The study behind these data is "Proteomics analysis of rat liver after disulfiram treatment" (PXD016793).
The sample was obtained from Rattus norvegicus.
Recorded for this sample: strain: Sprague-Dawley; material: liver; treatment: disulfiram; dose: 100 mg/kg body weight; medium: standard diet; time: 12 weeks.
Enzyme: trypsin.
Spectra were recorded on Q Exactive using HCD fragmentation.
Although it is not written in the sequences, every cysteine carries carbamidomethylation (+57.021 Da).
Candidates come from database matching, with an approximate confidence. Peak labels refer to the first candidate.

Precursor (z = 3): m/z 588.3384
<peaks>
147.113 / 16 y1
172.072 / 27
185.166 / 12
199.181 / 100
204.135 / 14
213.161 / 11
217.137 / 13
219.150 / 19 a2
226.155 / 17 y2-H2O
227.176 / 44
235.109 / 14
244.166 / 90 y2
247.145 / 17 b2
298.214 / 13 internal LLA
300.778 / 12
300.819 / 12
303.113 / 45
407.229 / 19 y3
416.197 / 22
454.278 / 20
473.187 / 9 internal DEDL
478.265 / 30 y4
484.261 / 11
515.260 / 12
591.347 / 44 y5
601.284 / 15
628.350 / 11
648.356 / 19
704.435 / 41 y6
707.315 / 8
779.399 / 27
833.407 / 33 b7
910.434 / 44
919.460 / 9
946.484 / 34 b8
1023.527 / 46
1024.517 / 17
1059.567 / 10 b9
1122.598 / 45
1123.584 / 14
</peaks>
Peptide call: FVVKDEDLILLAYPK - confident
Theoretical neutral mass: 1761.9917 Da
Mass error: +1.0 ppm
Explained intensity: 39%
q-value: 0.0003
Order not fixed by the main ion series: F1-V2, V3-D7
Likely co-fragmented peptide: LLGNMIVIMMGHHLGK (3+, m/z 588.65): 204.135 -> y2, 227.176 -> b2, 454.278 -> y4, 648.356 -> y6, 779.399 -> y7, 910.434 -> y8, 1023.527 -> y9, 1122.598 -> y10